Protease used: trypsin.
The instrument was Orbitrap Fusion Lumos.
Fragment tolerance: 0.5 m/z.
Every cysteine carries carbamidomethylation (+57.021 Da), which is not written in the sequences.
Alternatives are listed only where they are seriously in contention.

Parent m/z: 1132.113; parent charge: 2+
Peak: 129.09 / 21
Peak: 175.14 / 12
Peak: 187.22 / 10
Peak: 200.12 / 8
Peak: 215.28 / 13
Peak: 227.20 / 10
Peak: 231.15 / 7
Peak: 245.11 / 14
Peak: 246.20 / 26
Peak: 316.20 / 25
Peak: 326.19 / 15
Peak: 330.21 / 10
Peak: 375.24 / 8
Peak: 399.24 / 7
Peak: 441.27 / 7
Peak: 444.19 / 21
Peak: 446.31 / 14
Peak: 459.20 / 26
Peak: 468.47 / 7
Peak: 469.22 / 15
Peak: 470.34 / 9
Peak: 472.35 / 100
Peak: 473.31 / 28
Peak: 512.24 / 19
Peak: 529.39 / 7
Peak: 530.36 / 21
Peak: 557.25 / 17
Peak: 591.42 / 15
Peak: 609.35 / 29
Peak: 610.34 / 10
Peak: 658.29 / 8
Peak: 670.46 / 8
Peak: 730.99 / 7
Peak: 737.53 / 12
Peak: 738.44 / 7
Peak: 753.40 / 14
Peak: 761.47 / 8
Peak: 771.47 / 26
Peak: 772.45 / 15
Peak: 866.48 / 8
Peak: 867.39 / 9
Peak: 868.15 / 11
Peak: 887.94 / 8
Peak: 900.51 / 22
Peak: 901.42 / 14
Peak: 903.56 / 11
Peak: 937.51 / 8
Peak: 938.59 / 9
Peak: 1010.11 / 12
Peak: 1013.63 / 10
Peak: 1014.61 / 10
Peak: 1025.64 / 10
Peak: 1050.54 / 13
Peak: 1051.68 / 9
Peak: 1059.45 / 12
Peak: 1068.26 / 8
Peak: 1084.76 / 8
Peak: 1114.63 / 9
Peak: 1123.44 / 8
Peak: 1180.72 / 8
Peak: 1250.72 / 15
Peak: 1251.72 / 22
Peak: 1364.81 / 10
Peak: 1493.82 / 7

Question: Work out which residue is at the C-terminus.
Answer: Lysine, K.

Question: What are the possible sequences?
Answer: TLDEAKLEIAELAEKHPEVK (confident, 99%)

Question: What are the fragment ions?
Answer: 472.35 = y4, 609.35 = y5, 473.31 = y4 M+1, 246.20 = y2, 459.20 = b4, 771.47 = b7, 900.51 = b8, 129.09 = y1-H2O, 530.36 = b5, 512.24 = b5-H2O, 1250.72 = y11, 772.45 = b7 M+1, 591.42 = y5-H2O, 753.40 = b7-H2O, 901.42 = b8 M+1, 1050.54 = y9, 215.28 = b2, 737.53 = y6, 187.22 = a2, 1013.63 = b9, 610.34 = y5 M+1, 330.21 = b3, 1051.68 = y9 M+1, 866.48 = y7, 375.24 = y3, 937.51 = y8, 1123.44 = prec-H2O(2+), 658.29 = b6, 1084.76 = b10, 441.27 = b4-H2O, 738.44 = y6 M+1